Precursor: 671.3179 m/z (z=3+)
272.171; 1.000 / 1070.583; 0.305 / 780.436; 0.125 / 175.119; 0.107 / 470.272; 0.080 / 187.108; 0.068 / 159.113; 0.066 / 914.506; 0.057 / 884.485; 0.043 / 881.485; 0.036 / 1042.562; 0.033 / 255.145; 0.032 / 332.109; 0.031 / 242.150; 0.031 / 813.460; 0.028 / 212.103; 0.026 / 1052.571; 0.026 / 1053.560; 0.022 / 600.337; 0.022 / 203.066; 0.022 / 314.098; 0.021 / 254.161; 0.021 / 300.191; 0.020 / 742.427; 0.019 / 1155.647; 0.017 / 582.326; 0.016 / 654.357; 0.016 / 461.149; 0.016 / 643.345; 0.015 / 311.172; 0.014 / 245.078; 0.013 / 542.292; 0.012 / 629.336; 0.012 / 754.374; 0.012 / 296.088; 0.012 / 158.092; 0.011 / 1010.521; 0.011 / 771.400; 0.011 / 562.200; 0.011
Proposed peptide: MSNFAFNNPAFQKQDPR
Reliability: highly likely
Not ruled out: none in contention
Modifications: none | Error: -2.6 ppm | Share of listed intensity explained: 51% | Precursor neutral mass: 2010.932 Da | Order not fixed by the main ion series: M1-F11, K13-D15
Explained peaks:
272.171; 1.000 = y2 / 1070.583; 0.305 = unknown / 780.436; 0.125 = unknown / 175.119; 0.107 = y1 / 470.272; 0.080 = unknown / 187.108; 0.068 = unknown / 159.113; 0.066 = unknown / 914.506; 0.057 = unknown / 884.485; 0.043 = unknown / 881.485; 0.036 = unknown / 1042.562; 0.033 = unknown / 255.145; 0.032 = y2-NH3 / 332.109; 0.031 = unknown / 242.150; 0.031 = unknown / 813.460; 0.028 = unknown / 212.103; 0.026 = internal NP / 1052.571; 0.026 = unknown / 1053.560; 0.022 = unknown / 600.337; 0.022 = unknown / 203.066; 0.022 = unknown / 314.098; 0.021 = unknown / 254.161; 0.021 = y2-H2O / 300.191; 0.020 = unknown / 742.427; 0.019 = unknown / 1155.647; 0.017 = unknown / 582.326; 0.016 = unknown / 654.357; 0.016 = unknown / 461.149; 0.016 = unknown / 643.345; 0.015 = y5 / 311.172; 0.014 = unknown / 245.078; 0.013 = unknown / 542.292; 0.012 = unknown / 629.336; 0.012 = unknown / 754.374; 0.012 = y6-NH3 / 296.088; 0.012 = unknown / 158.092; 0.011 = y1-NH3 / 1010.521; 0.011 = unknown / 771.400; 0.011 = y6 / 562.200; 0.011 = unknown

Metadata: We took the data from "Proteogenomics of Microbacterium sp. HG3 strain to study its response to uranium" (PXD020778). Sample: Microbacterium sp. Proteins were separated by SDS-PAGE, gel bands were excised and digested with trypsin, and peptides were analysed by nanoLC-MS/MS with a 180-min gradient on a Q Exactive HF. Recorded for this sample: strain: HG3. The digestion used trypsin. MS used: Q Exactive HF.